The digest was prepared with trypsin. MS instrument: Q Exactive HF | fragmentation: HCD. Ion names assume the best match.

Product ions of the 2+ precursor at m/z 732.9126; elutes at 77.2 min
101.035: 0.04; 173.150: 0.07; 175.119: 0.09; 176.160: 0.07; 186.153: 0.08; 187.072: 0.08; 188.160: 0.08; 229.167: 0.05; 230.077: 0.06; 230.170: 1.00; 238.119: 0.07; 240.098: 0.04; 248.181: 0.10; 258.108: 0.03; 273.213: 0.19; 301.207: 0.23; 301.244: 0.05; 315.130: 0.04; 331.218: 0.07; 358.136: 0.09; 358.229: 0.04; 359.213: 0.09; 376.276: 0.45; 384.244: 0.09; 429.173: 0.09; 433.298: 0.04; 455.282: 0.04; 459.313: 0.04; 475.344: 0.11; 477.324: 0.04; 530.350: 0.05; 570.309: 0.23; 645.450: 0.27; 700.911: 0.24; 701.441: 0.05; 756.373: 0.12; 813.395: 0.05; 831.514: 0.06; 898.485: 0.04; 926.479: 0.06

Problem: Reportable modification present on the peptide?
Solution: Yes, the peptide carries a TMT 6/10/11-plex tag on the N-terminus, oxidation on M2 and a TMT 6/10/11-plex tag on K10.

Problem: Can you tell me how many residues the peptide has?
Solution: The peptide is 10 residues long.

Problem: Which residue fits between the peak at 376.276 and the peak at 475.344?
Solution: A residue mass of 99.068, that of valine (V), matches the observed gap of 99.068.

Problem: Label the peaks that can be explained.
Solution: 230.170 [cleaved tag], 376.276 [y1], 645.450 [y4], 700.911 [prec-CH4SO++], 301.207 [b1], 570.309 [b4-CH4SO], 273.213 [a1], 756.373 [b6-CH4SO], 475.344 [y2], 384.244 [b2-CH4SO], 926.479 [b8-CH4SO], 831.514 [y6], 813.395 [b7-CH4SO], 455.282 [b3-CH4SO], 258.108 [int. ADA]

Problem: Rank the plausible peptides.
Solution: [TMT6plex]-AM[Oxidation]ADADGLVK[TMT6plex]
Estimated probability: 99%

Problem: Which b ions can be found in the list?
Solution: b1.